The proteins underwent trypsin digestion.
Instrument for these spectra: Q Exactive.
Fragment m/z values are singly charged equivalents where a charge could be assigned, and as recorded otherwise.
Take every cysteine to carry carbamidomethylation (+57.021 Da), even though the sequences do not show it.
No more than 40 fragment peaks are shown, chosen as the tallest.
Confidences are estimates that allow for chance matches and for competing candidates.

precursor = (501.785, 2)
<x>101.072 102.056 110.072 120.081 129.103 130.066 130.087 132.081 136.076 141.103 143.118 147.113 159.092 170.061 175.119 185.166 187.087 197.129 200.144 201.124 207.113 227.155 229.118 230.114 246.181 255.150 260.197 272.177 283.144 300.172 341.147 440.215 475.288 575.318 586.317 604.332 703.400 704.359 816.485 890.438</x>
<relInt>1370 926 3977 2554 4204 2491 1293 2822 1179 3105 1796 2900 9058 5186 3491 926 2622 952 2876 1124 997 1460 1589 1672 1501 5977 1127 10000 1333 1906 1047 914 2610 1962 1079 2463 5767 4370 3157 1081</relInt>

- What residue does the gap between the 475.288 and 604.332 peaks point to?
  The observed gap, 129.044, agrees with the residue mass of glutamate (E), 129.043.

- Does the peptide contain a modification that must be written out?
  Modifications to report: none.

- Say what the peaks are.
  y1 147.113 | y2 246.181 | y4 475.288 | y5 604.332 | y6 703.400 | y7 816.485 | b2 300.172 | y1-H2O 129.103 | y1-NH3 130.087 | y5-H2O 586.317 | a2 272.177 | immonium Q 101.072 | immonium E 102.056 | immonium W 159.092

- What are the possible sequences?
  WLVETQVK - 0.99

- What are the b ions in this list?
  b2.

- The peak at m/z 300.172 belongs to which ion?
  The signal at m/z 300.172 corresponds to b2, namely the first 2 residues (WL), charge 1+.

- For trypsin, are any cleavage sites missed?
  None present.

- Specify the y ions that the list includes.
  y1, y2, y4, y5, y6 and y7.